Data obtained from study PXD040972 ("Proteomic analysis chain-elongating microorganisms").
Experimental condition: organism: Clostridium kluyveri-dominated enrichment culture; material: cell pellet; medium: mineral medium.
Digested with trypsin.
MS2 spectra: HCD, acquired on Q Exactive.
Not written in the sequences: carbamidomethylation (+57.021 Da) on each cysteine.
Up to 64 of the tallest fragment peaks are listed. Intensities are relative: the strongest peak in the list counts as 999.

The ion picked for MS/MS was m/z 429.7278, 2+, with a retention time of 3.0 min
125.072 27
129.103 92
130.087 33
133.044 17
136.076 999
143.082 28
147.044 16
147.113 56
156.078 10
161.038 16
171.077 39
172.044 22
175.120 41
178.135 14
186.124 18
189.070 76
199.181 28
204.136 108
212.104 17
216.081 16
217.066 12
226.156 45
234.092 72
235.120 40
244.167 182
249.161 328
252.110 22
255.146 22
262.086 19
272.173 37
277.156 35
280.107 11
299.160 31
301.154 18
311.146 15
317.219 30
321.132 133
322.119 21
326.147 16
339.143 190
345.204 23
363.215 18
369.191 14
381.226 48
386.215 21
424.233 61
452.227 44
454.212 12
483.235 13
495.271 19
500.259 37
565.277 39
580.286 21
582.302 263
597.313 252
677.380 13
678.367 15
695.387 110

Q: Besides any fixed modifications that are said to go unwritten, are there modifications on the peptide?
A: Modifications to report: none.

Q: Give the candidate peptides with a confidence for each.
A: YLSNHPK (confidence 99%)

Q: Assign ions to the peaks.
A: {"129.103": "y1-H2O", "130.087": "y1-NH3", "136.076": "immonium Y", "147.113": "y1", "226.156": "y2-H2O", "235.120": "int(HP)", "244.167": "y2", "249.161": "a2", "252.110": "int(NH)", "277.156": "b2", "321.132": "int(SNH-H2O)", "339.143": "int(SNH)", "363.215": "y3-H2O", "381.226": "y3", "452.227": "int(LSNH)", "495.271": "y4", "565.277": "y5-NH3", "582.302": "y5", "677.380": "y6-H2O", "695.387": "y6"}